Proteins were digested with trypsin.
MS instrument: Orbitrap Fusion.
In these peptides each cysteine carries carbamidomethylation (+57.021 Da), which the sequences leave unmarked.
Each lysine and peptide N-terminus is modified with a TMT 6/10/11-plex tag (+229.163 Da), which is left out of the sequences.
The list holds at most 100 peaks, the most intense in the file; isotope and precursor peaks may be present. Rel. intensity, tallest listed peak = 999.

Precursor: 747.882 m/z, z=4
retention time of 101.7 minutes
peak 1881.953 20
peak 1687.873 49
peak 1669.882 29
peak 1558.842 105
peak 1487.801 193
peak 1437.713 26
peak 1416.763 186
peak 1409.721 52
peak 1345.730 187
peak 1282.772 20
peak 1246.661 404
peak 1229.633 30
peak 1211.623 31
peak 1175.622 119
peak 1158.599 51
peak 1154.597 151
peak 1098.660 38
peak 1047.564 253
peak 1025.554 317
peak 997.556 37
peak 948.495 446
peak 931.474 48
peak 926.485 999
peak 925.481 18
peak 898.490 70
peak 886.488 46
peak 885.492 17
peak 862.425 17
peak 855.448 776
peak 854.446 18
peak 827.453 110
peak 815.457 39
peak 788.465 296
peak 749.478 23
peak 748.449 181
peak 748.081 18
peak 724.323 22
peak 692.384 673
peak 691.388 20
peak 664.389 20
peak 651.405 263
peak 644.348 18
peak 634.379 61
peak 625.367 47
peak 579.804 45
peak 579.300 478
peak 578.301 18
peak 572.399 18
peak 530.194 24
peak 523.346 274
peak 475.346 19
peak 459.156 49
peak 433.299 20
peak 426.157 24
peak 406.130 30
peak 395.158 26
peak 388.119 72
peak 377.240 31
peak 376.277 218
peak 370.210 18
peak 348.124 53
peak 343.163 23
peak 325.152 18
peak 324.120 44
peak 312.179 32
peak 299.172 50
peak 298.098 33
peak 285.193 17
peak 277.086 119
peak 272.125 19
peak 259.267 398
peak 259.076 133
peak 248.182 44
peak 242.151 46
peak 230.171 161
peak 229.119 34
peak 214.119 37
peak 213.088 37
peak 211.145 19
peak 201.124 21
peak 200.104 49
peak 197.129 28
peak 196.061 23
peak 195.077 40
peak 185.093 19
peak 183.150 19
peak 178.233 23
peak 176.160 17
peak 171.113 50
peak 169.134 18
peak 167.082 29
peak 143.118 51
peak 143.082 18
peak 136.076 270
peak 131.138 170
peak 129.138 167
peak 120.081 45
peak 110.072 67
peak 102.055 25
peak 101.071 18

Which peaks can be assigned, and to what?
imm(Q) (101.071) | imm(E) (102.055) | imm(H) (110.072) | imm(F) (120.081) | reporter ion (129.138) | reporter ion (131.138) | imm(Y) (136.076) | AA internal (143.082) | AV-28 internal (143.118) | AV internal (171.113) | AQ internal (200.104) | DL-28 internal (201.124) | AAA internal (214.119) | DL internal (229.119) | intact tag (230.171) | AAV internal (242.151) | EM[+15.9949]-18 internal (259.076) | EAA internal (272.125) | EM[+15.9949] internal (277.086) | CH internal (298.098) | VAQ internal (299.172) | EAAA internal (343.163) | M[+15.9949]EA internal (348.124) | AVAQ internal (370.210) | y1 (376.277) | b1 (377.240) | EM[+15.9949]E-18 internal (388.119) | EM[+15.9949]E internal (406.130) | CHQ internal (426.157) | y2 (523.346) | b3 (579.300) | y3-17 (634.379) | y3 (651.405) | a4 (664.389) | b4 (692.384) | y4 (788.465) | a5 (827.453) | b5 (855.448) | a6 (898.490) | b6 (926.485) | y5-17 (931.474) | y5 (948.495) | a7 (997.556) | b7 (1025.554) | y6 (1047.564) | b8 (1154.597) | y7-17 (1158.599) | y7 (1175.622) | y8-17 (1229.633) | y8 (1246.661) | y9 (1345.730) | y10 (1416.763) | b11-64 (1437.713) | y11 (1487.801) | y12 (1558.842) | y13-18 (1669.882) | y13 (1687.873)

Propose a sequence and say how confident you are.
* FSDLYAVEM[+15.9949]EAAAVAQVCHQFK (confidence 99%)

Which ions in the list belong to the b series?
b1, b3, b4, b5, b6, b7 and b8.